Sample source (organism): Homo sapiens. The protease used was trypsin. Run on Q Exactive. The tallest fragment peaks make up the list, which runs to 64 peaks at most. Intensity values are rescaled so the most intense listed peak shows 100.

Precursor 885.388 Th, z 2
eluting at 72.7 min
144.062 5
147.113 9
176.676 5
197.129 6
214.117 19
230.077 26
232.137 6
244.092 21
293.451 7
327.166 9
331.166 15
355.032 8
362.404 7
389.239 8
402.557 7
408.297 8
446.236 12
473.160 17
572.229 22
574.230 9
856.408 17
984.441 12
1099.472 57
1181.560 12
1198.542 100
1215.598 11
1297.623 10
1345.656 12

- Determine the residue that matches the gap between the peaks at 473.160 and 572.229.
  They sit 99.069 apart, and that matches valine (V) (residue mass 99.068).

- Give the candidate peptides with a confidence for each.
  {"DNENVVN(+0.98)EYSSELEK": "98%"}

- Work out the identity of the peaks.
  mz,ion
147.113,y1
214.117,int NV
230.077,b2
244.092,int NE
389.239,y3
473.160,b4
572.229,b5
984.441,y8
1099.472,y9
1198.542,y10
1297.623,y11